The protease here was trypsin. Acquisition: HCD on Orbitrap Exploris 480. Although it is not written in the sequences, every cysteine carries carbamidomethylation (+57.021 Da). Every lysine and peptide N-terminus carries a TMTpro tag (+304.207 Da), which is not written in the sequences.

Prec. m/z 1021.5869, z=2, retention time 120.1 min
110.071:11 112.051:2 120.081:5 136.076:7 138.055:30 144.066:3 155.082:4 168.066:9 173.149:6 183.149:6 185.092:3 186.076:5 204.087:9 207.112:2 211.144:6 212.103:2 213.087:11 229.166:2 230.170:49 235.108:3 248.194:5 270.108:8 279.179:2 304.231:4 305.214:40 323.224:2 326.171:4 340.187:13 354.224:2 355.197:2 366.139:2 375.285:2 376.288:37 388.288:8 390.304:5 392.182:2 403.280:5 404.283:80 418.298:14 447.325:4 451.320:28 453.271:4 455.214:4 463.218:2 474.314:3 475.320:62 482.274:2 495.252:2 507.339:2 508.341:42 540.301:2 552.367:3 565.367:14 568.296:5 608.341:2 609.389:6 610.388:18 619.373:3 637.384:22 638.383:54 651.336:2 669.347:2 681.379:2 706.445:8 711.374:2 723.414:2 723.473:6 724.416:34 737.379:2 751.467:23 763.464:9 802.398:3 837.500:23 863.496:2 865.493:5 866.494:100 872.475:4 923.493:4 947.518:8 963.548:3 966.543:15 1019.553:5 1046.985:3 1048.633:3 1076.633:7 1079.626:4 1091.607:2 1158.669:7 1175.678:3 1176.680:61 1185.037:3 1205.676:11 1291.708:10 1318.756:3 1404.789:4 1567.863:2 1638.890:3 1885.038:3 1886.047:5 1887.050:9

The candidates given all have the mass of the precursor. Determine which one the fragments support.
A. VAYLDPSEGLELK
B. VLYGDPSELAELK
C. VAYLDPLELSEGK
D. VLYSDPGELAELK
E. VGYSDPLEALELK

The answer is C.

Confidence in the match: 99%
Fragment ions:
136.076  immonium Y
183.149  internal PL-CO
185.092  internal DP-CO
207.112  internal AY-CO
211.144  internal PL
213.087  internal DP
235.108  internal AY
305.214  cleaved tag
326.171  internal LDP
340.187  internal PLE
376.288  a1
392.182  internal YLD
404.283  b1
447.325  a2
451.320  y1
453.271  internal PLEL
455.214  internal DPLE
463.218  internal AYLD
475.320  b2
508.341  y2
540.301  internal PLELS
610.388  a3
619.373  y3-H2O
637.384  y3
638.383  b3
669.347  internal PLELSE
723.473  a4
724.416  y4
751.467  b4
837.500  y5
866.494  b5
963.548  b6
966.543  y6
1048.633  a7
1076.633  b7
1079.626  y7
1158.669  y8-H2O
1176.680  y8
1205.676  b8
1291.708  y9
1318.756  b9
1404.789  y10
1567.863  y11
1638.890  y12
Apparently also in the isolation window: LFPNSLDQTDMHGDSEYNIM(ox)FGPDICGPGTK/4 at m/z 1020.99, with y2 552.367, b2 565.367, y3 609.389, y4 706.445, y5 763.464, b5 863.496, y6 923.493, b7 1091.607